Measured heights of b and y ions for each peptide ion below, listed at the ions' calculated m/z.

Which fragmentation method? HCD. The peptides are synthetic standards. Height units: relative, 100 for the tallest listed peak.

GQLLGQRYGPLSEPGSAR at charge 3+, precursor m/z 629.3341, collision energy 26
175.119[1] [y(1)]  186.087[41] [b(2)]  244.135[8] [y(5)^2]  299.171[30] [b(3)]  390.210[2] [y(4)]  412.255[6] [b(4)]
457.241[6] [y(9)^2]  487.262[28] [y(5)]  535.791[2] [b(10)^2]  592.333[2] [b(11)^2]  616.305[5] [y(6)]  645.333[5] [y(12)^2]
700.370[2] [b(13)^2]  703.337[14] [y(7)]  709.363[8] [y(13)^2]  737.873[100] [y(14)^2]  794.416[78] [y(15)^2]  816.421[2] [y(8)]
850.958[67] [y(16)^2]  913.474[4] [y(9)]  916.500[2] [b(8)]  970.495[3] [y(10)]  973.521[4] [b(9)]

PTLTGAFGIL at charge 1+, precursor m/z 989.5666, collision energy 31
199.108[44] [b(2)]  312.192[44] [b(3)]  413.239[58] [b(4)]  470.261[29] [b(5)]  541.298[100] [b(6)]  688.366[27] [b(7)]
745.388[97] [b(8)]  858.472[38] [b(9)]

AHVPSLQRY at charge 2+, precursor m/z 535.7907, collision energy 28
182.081[1] [y(1)]  209.103[69] [b(2)]  290.166[2] [y(4)^2]  308.172[57] [b(3)]  382.208[2] [y(6)^2]  431.743[1] [y(7)^2]
500.272[3] [y(8)^2]  666.357[2] [y(5)]  763.410[100] [y(6)]  862.478[23] [y(7)]